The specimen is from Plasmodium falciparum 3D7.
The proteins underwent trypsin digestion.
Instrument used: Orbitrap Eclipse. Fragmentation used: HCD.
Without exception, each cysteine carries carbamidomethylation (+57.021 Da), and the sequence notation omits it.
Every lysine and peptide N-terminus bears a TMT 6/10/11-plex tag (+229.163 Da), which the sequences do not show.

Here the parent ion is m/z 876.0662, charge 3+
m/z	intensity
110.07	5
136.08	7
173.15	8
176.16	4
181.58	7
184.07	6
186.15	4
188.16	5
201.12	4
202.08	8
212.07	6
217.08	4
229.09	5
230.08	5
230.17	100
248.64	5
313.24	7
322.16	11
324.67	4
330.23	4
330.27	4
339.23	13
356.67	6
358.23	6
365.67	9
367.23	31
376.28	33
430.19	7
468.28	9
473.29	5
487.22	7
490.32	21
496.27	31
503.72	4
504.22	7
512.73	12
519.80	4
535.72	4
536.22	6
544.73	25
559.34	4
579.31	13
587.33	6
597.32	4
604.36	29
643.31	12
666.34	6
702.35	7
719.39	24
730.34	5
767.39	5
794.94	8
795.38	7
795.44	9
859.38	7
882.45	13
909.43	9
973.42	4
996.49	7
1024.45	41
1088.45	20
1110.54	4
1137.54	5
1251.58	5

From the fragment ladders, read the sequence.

Precursor record: m/z 876.0662 | charge 3+ | neutral mass 2625.177 Da.

Beginning at water plus a proton (19.018), read the y ions from the C-terminus:
y1 376.28: +357.26 = K(+229.16)
y2 490.32: +114.04 = N
y3 604.36: +114.04 = N
y4 719.39: +115.03 = D
y5 882.45: +163.06 = Y
y6 996.49: +114.04 = N
y7 1110.54: +114.05 = N
Going from the last y ion to the whole peptide (MH+): 1515.64 = an unread stretch

Take a proton (1.007) as the start and read the b series from the N-terminus:
b1 367.23: +366.22 = H with the terminal +229.16
b2 496.27: +129.04 = E
b3 643.31: +147.04 = M(+15.99)
b4 730.34: +87.03 = S
b5 859.38: +129.04 = E
b6 973.42: +114.04 = N
b7 1088.45: +115.03 = D

Given the precursor mass, the b ion at 1088.45 and the y ion at 1110.54 break bonds that are 428.20 apart: an unread stretch

Combined: HEM(ox)SEND[gap 428.20]NNYDNNK. These steps give only the mass of each gap.

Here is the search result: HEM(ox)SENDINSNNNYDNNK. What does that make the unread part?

The gap of 428.20 is INSN, calculated 428.202.
Total: 2625.177 Da calculated, 2625.177 Da from the precursor.

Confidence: confident
Ion assignments: {"110.07": "immonium H", "136.08": "immonium Y", "184.07": "internal-NS-H2O", "202.08": "internal-NS", "217.08": "internal-SE", "229.09": "internal-NN", "230.08": "internal-ND", "230.17": "cleaved tag", "248.64": "b2(2+)", "322.16": "b3(2+)", "339.23": "a1", "356.67": "b4-H2O(2+)", "365.67": "b4(2+)", "367.23": "b1", "376.28": "y1", "430.19": "b5(2+)", "468.28": "a2", "473.29": "y2-NH3", "487.22": "b6(2+)", "490.32": "y2", "496.27": "b2", "535.72": "b7-H2O(2+)", "536.22": "b7-NH3(2+)", "544.73": "b7(2+)", "579.31": "b3-CH4SO", "587.33": "y3-NH3", "604.36": "y3", "643.31": "b3", "666.34": "b4-CH4SO", "719.39": "y4", "730.34": "b4", "795.38": "b5-CH4SO", "859.38": "b5", "882.45": "y5", "909.43": "b6-CH4SO", "973.42": "b6", "996.49": "y6", "1024.45": "b7-CH4SO", "1088.45": "b7", "1110.54": "y7", "1137.54": "b8-CH4SO", "1251.58": "b9-CH4SO"}